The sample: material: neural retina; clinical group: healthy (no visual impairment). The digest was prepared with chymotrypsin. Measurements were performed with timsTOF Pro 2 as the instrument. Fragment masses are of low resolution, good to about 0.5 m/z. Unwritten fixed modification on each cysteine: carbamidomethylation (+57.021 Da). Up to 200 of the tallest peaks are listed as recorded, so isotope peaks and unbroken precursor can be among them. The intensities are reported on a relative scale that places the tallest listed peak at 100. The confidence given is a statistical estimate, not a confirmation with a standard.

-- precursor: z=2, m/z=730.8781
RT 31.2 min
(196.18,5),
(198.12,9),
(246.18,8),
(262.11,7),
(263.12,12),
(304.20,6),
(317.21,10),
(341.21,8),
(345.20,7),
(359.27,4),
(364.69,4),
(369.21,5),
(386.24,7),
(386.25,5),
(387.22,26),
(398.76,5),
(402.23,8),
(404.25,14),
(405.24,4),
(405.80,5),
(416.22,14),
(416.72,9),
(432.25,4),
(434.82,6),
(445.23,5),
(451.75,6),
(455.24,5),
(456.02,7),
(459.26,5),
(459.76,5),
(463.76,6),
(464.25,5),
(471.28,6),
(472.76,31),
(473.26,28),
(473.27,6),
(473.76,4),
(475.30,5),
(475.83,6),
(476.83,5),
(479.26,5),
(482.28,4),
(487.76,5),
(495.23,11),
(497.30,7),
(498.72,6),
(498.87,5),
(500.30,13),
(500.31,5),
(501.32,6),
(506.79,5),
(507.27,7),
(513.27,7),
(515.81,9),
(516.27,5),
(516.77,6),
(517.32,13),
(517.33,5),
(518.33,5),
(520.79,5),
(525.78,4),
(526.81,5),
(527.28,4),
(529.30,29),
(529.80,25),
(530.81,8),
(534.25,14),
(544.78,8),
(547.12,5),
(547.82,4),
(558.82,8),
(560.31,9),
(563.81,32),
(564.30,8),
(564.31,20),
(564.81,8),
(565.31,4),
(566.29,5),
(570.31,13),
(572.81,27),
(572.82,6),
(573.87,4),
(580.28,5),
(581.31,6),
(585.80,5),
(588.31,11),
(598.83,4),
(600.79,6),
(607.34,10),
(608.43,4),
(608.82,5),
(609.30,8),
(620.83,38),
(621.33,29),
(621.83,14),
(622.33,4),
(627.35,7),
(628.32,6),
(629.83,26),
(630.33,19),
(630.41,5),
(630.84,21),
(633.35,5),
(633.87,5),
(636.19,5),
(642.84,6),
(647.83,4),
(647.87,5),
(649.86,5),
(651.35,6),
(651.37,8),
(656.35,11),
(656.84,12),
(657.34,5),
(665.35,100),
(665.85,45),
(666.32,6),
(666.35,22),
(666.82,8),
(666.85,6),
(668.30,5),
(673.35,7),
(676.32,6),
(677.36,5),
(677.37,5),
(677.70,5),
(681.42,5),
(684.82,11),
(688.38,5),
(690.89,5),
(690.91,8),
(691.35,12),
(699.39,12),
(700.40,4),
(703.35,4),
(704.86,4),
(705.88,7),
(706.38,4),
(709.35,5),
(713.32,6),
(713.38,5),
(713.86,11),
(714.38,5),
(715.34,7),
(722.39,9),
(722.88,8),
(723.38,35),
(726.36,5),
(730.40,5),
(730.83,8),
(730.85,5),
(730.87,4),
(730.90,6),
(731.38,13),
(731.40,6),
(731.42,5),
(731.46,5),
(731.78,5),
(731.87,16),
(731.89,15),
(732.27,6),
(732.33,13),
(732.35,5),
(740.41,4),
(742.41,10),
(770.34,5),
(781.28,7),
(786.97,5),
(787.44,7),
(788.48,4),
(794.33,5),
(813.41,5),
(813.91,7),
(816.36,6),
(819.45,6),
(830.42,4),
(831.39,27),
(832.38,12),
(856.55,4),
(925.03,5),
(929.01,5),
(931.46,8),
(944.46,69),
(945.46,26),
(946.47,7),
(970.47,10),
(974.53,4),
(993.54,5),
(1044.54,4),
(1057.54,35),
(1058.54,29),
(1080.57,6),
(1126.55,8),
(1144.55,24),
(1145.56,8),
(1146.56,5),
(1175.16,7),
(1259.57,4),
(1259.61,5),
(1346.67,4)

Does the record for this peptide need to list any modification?
Yes, the peptide is modified: oxidation on M2.

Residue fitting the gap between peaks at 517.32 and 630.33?
Peak-to-peak difference 113.01; matches leucine or isoleucine (L/I), residue mass 113.08.

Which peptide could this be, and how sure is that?
NM[+15.9949]GRINEILSNAL
ID confidence: 99%

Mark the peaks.
b2 262.11
y3 317.21
y4-H2O 386.24
y4-NH3 387.22
y4 404.25
y4 13C 405.24
b8²⁺ 472.76
b4 475.30
y5-NH3 500.30
y5 517.32
a5 560.31
b5-H2O 570.31
b5 588.31
b11-H2O²⁺ 620.83
y6 630.33
b12²⁺ 665.35
y7-NH3 742.41
b7 831.39
b7 13C 832.38
b8 944.46
b8 13C 945.46
b9 1057.54
b9 13C 1058.54
b10-H2O 1126.55
b10 1144.55
b10 13C 1145.56
y12 1346.67

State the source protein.
Heterogeneous nuclear ribonucleoprotein M (HNRNPM, P52272), residues 368 to 380.